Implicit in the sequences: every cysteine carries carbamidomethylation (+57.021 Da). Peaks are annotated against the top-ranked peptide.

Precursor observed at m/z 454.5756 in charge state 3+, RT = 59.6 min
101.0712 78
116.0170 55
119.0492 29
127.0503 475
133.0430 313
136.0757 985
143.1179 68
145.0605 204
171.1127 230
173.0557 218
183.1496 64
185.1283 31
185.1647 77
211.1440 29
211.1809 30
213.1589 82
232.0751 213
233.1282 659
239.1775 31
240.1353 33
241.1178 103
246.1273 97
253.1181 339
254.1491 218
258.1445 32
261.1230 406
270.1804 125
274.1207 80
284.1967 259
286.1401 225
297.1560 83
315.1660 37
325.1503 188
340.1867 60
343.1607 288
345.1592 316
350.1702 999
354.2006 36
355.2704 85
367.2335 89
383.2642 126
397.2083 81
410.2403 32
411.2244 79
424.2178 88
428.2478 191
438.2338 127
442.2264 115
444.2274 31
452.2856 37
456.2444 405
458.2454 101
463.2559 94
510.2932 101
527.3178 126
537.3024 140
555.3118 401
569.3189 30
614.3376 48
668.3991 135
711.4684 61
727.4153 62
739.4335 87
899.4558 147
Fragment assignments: 133.0430 Imm-C(cam), 136.0757 Imm-Y, 143.1179 LG-CO internal, 145.0605 a2, 171.1127 LG internal, 173.0557 b2, 183.1496 LP-CO internal, 185.1283 IA internal, 185.1647 LV-CO internal, 211.1440 LP internal, 213.1589 LV internal, 232.0751 AC internal, 233.1282 PY-CO internal, 246.1273 CL-CO internal, 253.1181 y2, 258.1445 a3, 261.1230 PY internal, 270.1804 GLV internal, 274.1207 CL internal, 284.1967 LGL internal, 286.1401 b3, 315.1660 a4, 325.1503 b4-H2O, 343.1607 b4, 345.1592 IAC internal, 350.1702 y3, 383.2642 LGLV internal, 428.2478 a5, 438.2338 b5-H2O, 444.2274 VIAC internal, 456.2444 b5, 458.2454 IACL internal, 463.2559 y4, 527.3178 a6, 537.3024 b6-H2O, 555.3118 b6, 668.3991 b7, 739.4335 b8, 899.4558 b9
Proposed sequence: GDLGLVIACLPYA
Estimated probability: 99%
PTMs: only the fixed ones | Elemental formula: C62H100N14O18S | Theoretical neutral mass: 1360.7061 Da | Bonds covered: 10 of 12 | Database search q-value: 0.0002 | Residues the ladder does not order: G1-D2, Y12-A13

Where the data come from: Recorded for this sample: method: data-dependent acquisition. Digest: trypsin. The method of fragmentation was HCD.